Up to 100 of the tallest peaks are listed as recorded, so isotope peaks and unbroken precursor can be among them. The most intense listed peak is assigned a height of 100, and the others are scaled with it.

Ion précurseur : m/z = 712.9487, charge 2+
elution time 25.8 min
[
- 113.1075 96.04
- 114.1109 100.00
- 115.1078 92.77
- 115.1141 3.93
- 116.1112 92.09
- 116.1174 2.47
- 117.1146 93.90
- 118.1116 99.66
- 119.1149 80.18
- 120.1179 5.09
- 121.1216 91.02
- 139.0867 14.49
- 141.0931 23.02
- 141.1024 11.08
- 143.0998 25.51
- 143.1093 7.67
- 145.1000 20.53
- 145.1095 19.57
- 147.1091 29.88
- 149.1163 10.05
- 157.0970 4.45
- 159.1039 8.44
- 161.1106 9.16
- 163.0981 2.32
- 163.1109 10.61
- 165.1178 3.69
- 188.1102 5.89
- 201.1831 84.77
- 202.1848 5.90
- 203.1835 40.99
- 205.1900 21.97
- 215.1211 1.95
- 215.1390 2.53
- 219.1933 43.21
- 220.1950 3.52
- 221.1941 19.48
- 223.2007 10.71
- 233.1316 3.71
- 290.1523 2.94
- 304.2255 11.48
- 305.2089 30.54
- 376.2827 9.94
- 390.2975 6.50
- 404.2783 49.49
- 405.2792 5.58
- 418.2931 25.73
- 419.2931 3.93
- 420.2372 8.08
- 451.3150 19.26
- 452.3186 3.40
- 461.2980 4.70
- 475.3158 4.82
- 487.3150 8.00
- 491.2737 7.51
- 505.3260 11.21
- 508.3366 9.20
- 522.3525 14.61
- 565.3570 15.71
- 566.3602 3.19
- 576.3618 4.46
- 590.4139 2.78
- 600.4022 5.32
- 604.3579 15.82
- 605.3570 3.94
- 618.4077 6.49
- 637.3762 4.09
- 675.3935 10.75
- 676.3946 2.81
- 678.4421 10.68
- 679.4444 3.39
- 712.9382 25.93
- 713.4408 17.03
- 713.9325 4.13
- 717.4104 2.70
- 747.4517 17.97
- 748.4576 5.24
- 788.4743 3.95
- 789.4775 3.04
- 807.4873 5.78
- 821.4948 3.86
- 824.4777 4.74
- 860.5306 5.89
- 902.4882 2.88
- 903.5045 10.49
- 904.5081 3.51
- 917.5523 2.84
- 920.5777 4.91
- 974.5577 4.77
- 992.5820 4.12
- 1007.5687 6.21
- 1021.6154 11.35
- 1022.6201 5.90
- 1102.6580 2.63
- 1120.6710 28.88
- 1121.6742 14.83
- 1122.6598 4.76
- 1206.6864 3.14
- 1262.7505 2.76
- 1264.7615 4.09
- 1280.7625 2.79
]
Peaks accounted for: [(113.1075, "reporter ion"), (114.1109, "reporter ion"), (115.1078, "reporter ion"), (115.1141, "reporter ion"), (116.1112, "reporter ion"), (116.1174, "reporter ion"), (117.1146, "reporter ion"), (118.1116, "reporter ion"), (119.1149, "reporter ion"), (120.1179, "reporter ion"), (121.1216, "reporter ion"), (305.2089, "whole tag"), (390.2975, "a1"), (418.2931, "b1"), (419.2931, "b1 13C"), (451.3150, "y1"), (452.3186, "y1 13C"), (487.3150, "b2-H2O"), (505.3260, "b2"), (508.3366, "y2"), (565.3570, "y3"), (566.3602, "y3 13C"), (590.4139, "a3"), (600.4022, "b3-H2O"), (618.4077, "b3"), (678.4421, "y4"), (679.4444, "y4 13C"), (747.4517, "b4"), (748.4576, "b4 13C"), (807.4873, "y5"), (860.5306, "b5"), (917.5523, "b6")]
Sequence: (+304.21)-LSLELGGK(+304.21) (99%)
Elemental formula: C50[13C]14H113N15[15N]2O18
Calculated monoisotopic mass: 1423.8860 Da
Error: -2.2 ppm
Share of listed intensity explained: 55%
Bond coverage: 7 of 7
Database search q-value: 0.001
Source protein: Cytosine-specific methyltransferase (MAE_33730, B0JMB0)
Position in protein: 332-339
Protein's organism: Microcystis aeruginosa
Neutral mass: 1423.883 Da
Order not shown by the fragments: none

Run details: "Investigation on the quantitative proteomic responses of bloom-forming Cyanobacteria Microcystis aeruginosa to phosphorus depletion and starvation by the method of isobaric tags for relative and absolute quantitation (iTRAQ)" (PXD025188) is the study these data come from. Sample source (organism): Microcystis aeruginosa. Sample details: strain: FACHB-905; material: cells; medium: BG-11 with varied phosphorus; time: 7 days; mixed conditions: phosphorus 5.4 mg/L (2 replicates), 0.054 mg/L (3 replicates), 0 mg/L (3 replicates); fraction: SCX fraction 7. Protease: trypsin. Precursors were fragmented using HCD; instrument: Q Exactive HF.